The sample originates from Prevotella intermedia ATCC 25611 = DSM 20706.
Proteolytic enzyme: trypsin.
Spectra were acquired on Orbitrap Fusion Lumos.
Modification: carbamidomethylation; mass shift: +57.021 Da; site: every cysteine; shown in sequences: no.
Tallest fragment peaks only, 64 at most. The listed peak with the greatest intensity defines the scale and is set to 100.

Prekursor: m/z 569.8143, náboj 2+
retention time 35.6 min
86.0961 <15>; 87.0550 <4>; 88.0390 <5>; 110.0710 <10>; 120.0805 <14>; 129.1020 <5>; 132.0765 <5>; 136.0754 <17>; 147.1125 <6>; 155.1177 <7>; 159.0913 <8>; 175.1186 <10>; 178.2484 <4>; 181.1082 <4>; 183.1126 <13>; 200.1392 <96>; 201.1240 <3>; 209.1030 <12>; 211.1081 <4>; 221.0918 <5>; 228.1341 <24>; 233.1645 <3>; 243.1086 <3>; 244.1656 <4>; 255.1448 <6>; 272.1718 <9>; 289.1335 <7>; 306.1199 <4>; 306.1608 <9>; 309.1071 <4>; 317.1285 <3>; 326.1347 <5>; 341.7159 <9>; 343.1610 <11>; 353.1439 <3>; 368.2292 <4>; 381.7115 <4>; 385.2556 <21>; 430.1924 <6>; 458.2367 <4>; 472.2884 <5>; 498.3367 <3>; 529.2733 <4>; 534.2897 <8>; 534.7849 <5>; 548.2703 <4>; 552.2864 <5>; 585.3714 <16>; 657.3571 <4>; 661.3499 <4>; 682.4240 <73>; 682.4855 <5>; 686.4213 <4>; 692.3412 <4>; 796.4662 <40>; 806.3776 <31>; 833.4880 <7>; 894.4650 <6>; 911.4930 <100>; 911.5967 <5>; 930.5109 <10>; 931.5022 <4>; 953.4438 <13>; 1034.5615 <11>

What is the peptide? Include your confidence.
NIDNPSLPIR
Reliability: high

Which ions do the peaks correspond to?
175.1186 -> y1+, 385.2556 -> y3+, 498.3367 -> y4+, 585.3714 -> y5+, 682.4240 -> y6+, 341.7159 -> y6++, 796.4662 -> y7+, 911.4930 -> y8+, 228.1341 -> b2+, 343.1610 -> b3+, 368.2292 -> y3-NH3+, 894.4650 -> y8-NH3+, 211.1081 -> b2-NH3+, 326.1347 -> b3-NH3+, 87.0550 -> a1+, 200.1392 -> a2+, 183.1126 -> int SL-H2O, 201.1240 -> int SL, 86.0961 -> L/I immonium, 88.0390 -> D immonium